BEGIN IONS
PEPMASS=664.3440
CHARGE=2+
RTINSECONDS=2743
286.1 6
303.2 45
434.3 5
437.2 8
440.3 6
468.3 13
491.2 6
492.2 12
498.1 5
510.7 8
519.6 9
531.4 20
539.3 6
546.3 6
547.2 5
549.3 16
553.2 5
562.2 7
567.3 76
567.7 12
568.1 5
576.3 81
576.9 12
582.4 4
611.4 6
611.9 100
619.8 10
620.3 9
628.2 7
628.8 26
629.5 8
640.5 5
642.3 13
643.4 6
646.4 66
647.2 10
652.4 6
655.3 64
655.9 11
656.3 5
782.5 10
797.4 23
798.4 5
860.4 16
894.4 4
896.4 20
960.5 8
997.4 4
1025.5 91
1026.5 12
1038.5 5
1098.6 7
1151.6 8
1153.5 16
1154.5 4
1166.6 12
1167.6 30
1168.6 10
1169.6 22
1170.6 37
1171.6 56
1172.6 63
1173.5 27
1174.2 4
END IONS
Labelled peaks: 286.1 is y2-NH3 | 303.2 is y2 | 440.3 is a1 | 468.3 is b1 | 531.4 is y4 | 539.3 is b2 | 640.5 is a3 | 642.3 is y5-H2O | 655.3 is parent-H2O++ | 797.4 is b4 | 798.4 is b4 iso1 | 860.4 is y7 | 896.4 is b5 | 1025.5 is b6 | 1026.5 is b6 iso1 | 1153.5 is b7 | 1154.5 is b7 iso1
Possible identities:
- [TMTpro]-YAEEVEQR (99%)
Elemental formula: C51[13C]7H91N13[15N]2O20
Calculated monoisotopic mass: 1326.6740 Da
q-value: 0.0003
Measured neutral mass: 1326.673 Da

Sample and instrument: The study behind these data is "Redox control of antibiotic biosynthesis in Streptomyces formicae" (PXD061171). Derived from Streptomyces formicae. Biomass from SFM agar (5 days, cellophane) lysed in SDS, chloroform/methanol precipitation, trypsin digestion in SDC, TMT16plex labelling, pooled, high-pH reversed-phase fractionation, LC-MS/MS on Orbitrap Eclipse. The sample: material: whole-cell biomass; medium: SFM agar; time: 5 days growth. Protein cleavage by trypsin. Run on Orbitrap Eclipse, fragmented with CID. Fragments were measured at unit resolution, so match them within 0.5 m/z.